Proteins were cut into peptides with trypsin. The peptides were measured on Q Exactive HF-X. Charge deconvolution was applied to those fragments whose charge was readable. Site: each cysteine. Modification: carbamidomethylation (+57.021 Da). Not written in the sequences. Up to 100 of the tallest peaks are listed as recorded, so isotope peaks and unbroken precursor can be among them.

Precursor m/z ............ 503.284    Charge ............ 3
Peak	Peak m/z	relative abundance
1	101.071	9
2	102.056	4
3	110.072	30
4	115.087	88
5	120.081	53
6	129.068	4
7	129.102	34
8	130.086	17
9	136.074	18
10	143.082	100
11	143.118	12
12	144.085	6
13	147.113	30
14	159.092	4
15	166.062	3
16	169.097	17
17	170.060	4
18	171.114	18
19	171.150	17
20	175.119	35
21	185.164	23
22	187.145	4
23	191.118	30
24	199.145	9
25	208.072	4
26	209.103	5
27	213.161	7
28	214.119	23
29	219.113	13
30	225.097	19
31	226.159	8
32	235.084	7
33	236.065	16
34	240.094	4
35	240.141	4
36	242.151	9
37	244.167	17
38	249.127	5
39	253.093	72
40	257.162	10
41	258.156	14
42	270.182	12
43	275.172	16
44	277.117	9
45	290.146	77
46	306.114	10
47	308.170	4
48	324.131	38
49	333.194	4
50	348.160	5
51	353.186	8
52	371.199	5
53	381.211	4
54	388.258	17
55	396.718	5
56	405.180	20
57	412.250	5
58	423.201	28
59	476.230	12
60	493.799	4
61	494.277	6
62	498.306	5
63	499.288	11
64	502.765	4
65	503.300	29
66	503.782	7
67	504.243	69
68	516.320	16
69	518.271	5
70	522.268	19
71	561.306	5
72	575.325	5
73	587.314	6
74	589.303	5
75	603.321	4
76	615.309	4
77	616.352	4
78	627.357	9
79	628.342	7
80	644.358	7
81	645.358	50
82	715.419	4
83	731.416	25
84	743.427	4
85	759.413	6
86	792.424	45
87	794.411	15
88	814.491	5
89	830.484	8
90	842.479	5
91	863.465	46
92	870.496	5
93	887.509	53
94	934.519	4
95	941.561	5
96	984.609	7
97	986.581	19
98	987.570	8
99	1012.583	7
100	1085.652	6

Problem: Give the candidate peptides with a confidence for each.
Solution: DHAVVVGVYRPAPK
Assignment confidence: 0.99

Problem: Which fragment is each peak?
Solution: immonium H (110.072), y1-18 (129.102), y1-17 (130.086), immonium Y (136.074), y1 (147.113), a2 (225.097), b2-18 (235.084), y2 (244.167), b2 (253.093), int. AVV (270.182), b3-18 (306.114), int. HAV (308.170), b3 (324.131), y4 (412.250), b4 (423.201), y9^2+ (493.799), b5 (522.268), b6-18 (603.321), y6 (731.416), b8-18 (759.413), y7 (830.484), y8-17 (870.496), y8 (887.509), y9 (986.581), y10 (1085.652)